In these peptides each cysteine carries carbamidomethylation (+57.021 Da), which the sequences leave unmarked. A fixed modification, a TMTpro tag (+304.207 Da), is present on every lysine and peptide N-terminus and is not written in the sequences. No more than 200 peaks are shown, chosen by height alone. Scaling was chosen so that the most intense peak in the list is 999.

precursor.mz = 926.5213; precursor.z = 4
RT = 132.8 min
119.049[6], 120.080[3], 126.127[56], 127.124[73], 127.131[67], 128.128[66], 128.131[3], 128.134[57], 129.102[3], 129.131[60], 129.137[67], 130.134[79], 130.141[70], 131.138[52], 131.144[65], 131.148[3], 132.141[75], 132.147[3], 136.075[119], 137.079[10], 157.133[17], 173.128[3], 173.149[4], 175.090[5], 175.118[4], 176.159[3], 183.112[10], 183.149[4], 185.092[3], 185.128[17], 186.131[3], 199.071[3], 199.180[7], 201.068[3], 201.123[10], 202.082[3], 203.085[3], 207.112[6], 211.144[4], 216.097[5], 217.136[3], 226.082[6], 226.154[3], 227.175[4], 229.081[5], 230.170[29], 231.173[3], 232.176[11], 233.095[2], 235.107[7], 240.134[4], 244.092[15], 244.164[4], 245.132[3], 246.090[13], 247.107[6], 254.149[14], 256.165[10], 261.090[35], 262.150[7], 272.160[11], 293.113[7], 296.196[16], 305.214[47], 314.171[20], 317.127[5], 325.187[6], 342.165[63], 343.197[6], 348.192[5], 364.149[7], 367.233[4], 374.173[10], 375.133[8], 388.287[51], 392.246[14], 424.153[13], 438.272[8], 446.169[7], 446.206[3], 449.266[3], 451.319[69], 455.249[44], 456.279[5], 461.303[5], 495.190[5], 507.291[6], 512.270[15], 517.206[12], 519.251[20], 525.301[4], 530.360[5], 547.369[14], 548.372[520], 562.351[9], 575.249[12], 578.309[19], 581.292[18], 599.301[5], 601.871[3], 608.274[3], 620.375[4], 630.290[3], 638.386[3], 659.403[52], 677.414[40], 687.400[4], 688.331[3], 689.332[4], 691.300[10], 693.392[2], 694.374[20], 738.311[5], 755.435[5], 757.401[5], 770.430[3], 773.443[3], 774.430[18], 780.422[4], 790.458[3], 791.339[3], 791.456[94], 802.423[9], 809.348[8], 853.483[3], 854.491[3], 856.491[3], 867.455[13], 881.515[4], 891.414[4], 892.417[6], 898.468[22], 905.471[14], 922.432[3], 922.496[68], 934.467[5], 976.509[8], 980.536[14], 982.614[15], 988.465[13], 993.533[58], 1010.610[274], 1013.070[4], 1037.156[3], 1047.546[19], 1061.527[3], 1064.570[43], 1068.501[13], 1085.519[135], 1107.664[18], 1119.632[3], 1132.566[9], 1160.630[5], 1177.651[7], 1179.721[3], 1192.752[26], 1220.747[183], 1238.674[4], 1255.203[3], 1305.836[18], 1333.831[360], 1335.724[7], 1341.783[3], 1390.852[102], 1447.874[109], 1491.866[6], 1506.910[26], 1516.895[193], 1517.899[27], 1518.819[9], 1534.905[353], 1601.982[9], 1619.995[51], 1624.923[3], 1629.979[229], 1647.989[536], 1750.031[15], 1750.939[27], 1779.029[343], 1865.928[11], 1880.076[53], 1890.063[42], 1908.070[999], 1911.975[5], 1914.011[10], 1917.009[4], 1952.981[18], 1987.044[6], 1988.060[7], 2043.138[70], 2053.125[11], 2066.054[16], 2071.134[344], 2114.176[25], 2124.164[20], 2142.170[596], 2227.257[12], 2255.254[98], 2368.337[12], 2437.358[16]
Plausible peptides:
* SGEKPLLGGSLMEYAILSAIAAMNEPK [near certain]
Matched intensity: 89%
Backbone bonds with an ion: 25 of 26
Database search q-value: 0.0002
Source protein: Heterochromatin protein 1-binding protein 3 (Hp1bp3, Q3TEA8)
Neutral mass: 3702.056 Da
Residues whose order the peaks leave open: S18-A19
Interpreted peaks:
126.127  reporter ion
127.124  reporter ion
127.131  reporter ion
128.128  reporter ion
128.131  reporter ion
128.134  reporter ion
129.131  reporter ion
129.137  reporter ion
130.134  reporter ion
130.141  reporter ion
131.138  reporter ion
131.144  reporter ion
131.148  reporter ion
132.141  reporter ion
132.147  reporter ion
136.075  Imm-Y
137.079  Imm-Y M+1
157.133  int. AI-CO
173.128  int. SL-CO
175.090  int. AM-CO
183.112  int. SL-H2O
183.149  int. PL-CO
185.128  int. AI
186.131  int. AI M+1
199.180  int. LL-CO
201.123  int. SL
202.082  int. GGS
203.085  int. AM
207.112  int. YA-CO
211.144  int. PL
216.097  int. NE-CO
217.136  int. LM-CO
226.082  int. NE-H2O
227.175  int. LL
233.095  int. ME-CO
235.107  int. YA
244.092  int. NE
245.132  int. LM
246.090  int. MN
254.149  int. LSA-H2O
256.165  int. AIA
261.090  int. ME
272.160  int. LSA
293.113  int. EY
305.214  whole tag
317.127  int. AMN
343.197  int. SAIA
348.192  int. YAI
364.149  int. EYA
374.173  int. LME
375.133  int. MNE
392.246  b1
424.153  int. MEY
438.272  int. PLLGG
446.169  int. AMNE
449.266  b2
451.319  y1
495.190  int. MEYA
525.301  int. PLLGGS
530.360  y2-H2O
548.372  y2
562.351  int. EK
578.309  b3
601.871  b6-H2O²⁺
659.403  y3-H2O
677.414  y3
773.443  y4-H2O
774.430  y4-NH3
791.456  y4
905.471  y5-NH3
922.496  y5
976.509  y6-NH3
982.614  a4
993.533  y6
1010.610  b4
1047.546  y7-NH3
1064.570  y7
1107.664  b5
1160.630  y8-NH3
1177.651  y8
1192.752  a6
1220.747  b6
1255.203  b19-NH3²⁺
1305.836  a7
1333.831  b7
1335.724  y10
1390.852  b8
1447.874  b9
1506.910  a10
1516.895  b10-H2O
1517.899  b10-H2O M+1
1534.905  b10
1619.995  a11
1629.979  b11-H2O
1647.989  b11
1779.029  b12
1880.076  a13
1890.063  b13-H2O
1908.070  b13
2043.138  a14
2053.125  b14-H2O
2071.134  b14
2114.176  a15
2124.164  b15-H2O
2142.170  b15
2227.257  a16
2255.254  b16
2368.337  b17
2437.358  b18-H2O

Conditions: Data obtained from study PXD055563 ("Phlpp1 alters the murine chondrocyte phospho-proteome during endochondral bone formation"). This sample is of Mus musculus origin. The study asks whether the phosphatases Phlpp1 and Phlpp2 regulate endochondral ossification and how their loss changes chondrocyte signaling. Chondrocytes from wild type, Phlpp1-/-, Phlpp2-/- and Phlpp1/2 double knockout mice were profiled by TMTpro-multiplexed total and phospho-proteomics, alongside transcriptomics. The sample: material: chondrocytes; extract: total protein (unenriched); fraction: 01. Digested with trypsin. These spectra were measured on Orbitrap Fusion Lumos.